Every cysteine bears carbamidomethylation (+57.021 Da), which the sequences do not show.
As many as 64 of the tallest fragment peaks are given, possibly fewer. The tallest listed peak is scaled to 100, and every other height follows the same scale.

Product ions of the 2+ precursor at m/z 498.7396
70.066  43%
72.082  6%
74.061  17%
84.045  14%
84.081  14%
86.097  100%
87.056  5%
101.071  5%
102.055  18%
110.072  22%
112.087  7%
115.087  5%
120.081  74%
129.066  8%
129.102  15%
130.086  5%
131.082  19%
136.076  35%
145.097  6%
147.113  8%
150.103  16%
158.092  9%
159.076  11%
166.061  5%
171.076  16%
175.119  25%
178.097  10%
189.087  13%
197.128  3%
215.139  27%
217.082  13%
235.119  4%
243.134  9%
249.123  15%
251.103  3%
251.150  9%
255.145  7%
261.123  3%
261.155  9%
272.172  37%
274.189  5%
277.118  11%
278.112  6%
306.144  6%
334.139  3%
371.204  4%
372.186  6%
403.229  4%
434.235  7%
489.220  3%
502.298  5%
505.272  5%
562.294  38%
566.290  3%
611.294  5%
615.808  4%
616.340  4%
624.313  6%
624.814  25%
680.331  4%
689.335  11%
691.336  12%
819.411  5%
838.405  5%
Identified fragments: 175.119 (y1), 434.235 (y4), 505.272 (y5), 562.294 (y6), 691.336 (y7), 838.405 (y8), 159.076 (b2), 306.144 (b3), 158.092 (y1-NH3), 131.082 (a2), 334.139 (internal FEG), 74.061 (T immonium), 84.045 (E-H2O immonium), 102.055 (E immonium), 112.087 (R-NH3 immonium), 120.081 (F immonium)
Proposed sequence: SAFEGATSAR
Match confidence: confident, 99%
Share of listed intensity explained: 32% | Cleavages seen: 6 of 9 | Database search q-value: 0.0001 | Order not shown by the fragments: S1-A2, T7-A9

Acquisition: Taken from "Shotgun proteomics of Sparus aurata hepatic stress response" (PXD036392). The sample material stems from Sparus aurata. Conditions of this sample: material: liver; trial: net handling; time: 45 days. Protease for the digest: trypsin. The mass spectrometer used for acquisition was Q Exactive.